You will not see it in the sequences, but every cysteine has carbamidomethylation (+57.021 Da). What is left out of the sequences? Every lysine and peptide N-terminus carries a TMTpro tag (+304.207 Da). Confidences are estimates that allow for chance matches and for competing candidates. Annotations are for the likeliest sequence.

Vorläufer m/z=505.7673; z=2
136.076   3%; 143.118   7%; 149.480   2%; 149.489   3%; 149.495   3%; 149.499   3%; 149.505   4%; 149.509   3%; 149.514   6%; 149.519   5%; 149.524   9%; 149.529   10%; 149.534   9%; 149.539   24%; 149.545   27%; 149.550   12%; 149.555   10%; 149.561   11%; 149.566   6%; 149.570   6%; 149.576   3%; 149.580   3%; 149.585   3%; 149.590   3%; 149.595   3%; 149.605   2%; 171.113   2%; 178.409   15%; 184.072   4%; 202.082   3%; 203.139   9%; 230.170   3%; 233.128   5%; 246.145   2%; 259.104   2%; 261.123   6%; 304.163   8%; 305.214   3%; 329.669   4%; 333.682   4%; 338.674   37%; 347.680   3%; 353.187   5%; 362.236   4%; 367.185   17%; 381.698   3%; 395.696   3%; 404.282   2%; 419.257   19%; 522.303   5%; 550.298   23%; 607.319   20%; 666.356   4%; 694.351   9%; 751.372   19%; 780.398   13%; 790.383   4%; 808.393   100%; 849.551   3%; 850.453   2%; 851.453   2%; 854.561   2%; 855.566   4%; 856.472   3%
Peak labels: 184.072 = internal GSG-18 | 202.082 = internal GSG | 203.139 = y2 | 259.104 = internal GSGG | 305.214 = whole tag | 362.236 = b1 | 419.257 = b2 | 522.303 = a3 | 550.298 = b3 | 607.319 = b4 | 666.356 = a5 | 694.351 = b5 | 751.372 = b6 | 780.398 = a7 | 790.383 = b7-18 | 808.393 = b7
Peptide candidates:
1. GGMGSGGLA: 99%
Modified residues: only the fixed ones | Elemental formula: C35[13C]7H72N10[15N]2O14S | Monoisotopic mass: 1009.5187 Da | Error: +1.3 ppm | Share of listed intensity explained: 43% | Cleavages seen: 7 of 8 | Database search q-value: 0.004 | Source protein: Keratin, type I cytoskeletal 18 (KRT18, P05783) | Stretches of unproven order: L8-A9

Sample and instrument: Taxonomy: Homo sapiens. Conditions of this sample: strain: HCT116; material: cell lysate; extract: soluble fraction after 48-58 °C heat gradient; multiplexed treatments: water control, O-acetyl-ADP-ribose, ADP-ribose, nicotinamide, NAD, AMP (1 mM each). Digestion: trypsin. The instrument in this experiment was Orbitrap Fusion Lumos; ions were fragmented by HCD.